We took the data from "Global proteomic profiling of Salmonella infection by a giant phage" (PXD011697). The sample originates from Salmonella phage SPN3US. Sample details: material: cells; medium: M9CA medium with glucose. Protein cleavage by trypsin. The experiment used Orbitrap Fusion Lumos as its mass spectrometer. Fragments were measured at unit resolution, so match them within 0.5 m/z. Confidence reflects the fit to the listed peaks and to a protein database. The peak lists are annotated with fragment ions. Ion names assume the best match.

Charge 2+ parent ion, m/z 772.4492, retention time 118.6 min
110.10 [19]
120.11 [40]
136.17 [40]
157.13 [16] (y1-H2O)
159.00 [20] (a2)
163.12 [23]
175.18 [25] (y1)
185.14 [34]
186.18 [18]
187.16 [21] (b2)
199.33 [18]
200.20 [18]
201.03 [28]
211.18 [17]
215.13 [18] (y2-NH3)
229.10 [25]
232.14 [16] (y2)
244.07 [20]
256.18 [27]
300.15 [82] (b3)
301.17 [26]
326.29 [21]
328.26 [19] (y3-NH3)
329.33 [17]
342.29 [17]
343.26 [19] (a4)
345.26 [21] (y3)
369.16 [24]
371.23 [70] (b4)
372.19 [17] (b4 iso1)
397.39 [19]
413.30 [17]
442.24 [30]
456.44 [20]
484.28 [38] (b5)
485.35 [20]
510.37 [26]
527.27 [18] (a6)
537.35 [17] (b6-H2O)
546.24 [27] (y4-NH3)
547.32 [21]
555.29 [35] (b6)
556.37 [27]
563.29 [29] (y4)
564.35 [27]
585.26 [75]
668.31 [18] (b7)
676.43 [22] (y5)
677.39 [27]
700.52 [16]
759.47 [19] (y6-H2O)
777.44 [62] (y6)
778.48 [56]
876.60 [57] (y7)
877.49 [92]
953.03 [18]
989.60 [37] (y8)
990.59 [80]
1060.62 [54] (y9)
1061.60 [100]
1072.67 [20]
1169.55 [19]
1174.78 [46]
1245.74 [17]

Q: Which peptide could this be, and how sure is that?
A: {"ADLALALVTLW[Dioxidation]LGR": "probable"}